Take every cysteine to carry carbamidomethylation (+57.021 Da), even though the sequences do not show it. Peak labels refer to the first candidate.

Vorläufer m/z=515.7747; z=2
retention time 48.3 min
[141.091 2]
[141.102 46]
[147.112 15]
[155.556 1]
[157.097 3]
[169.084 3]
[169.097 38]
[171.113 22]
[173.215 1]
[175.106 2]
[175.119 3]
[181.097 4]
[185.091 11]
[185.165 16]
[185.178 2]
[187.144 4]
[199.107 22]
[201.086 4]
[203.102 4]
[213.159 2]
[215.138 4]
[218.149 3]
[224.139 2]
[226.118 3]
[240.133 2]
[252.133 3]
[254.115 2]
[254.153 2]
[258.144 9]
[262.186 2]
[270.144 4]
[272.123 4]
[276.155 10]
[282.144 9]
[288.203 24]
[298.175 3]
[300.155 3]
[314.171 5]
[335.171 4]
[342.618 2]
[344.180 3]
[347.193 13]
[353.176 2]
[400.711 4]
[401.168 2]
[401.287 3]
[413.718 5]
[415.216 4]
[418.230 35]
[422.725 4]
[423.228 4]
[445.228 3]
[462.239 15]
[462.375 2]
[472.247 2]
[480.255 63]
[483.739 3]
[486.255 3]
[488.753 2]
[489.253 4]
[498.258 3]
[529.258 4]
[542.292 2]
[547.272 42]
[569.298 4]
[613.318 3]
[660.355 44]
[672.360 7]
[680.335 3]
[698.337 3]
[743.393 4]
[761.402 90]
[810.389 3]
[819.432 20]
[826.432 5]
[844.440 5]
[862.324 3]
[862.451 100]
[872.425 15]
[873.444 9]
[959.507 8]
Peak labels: a2 = 141.102; y1 = 147.112; b2 = 169.097; int(PT-CO) = 171.113; int(TT-CO) = 175.106; int(PT-H2O) = 181.097; int(TT-H2O) = 185.091; int(TL-CO) = 187.144; int(PT) = 199.107; int(EA) = 201.086; int(TT) = 203.102; int(TL) = 215.138; b3-H2O = 252.133; int(EAA-H2O) = 254.115; y2-H2O = 258.144; b3 = 270.144; int(EAA) = 272.123; y2 = 276.155; int(PTT-H2O) = 282.144; int(PTT) = 300.155; int(LEA) = 314.171; int(TLE) = 344.180; y3 = 347.193; int(EAAE) = 401.168; int(TLEA) = 415.216; y4 = 418.230; y8-H2O 2+ = 422.725; y8-H2O 2+ M+1 = 423.228; int(TTLE) = 445.228; y9 2+ = 480.255; y5-H2O = 529.258; y5 = 547.272; b6 = 613.318; y6 = 660.355; y7-H2O = 743.393; y7 = 761.402; y8-H2O = 844.440; y8 = 862.451; y9 = 959.507
Peptide matches:
- APTTLEAAEK | very high
Modified residues: none; Theoretical neutral mass: 1029.5342 Da; Precursor error: +0.6 ppm; Bonds covered: 9 of 9; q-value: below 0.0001; Source protein: SPOR domain-containing protein (B9G79_02770, A0A1Z3N5A6); Location: 164-173; Organism: Bdellovibrio bacteriovorus

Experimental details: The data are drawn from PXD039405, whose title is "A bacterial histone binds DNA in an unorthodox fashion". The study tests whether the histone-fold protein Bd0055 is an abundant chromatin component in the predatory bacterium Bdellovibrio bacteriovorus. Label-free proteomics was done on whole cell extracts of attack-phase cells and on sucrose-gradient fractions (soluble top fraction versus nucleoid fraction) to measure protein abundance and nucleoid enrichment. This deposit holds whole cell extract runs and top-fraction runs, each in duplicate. Digestion was done with trypsin. Acquired with HCD fragmentation.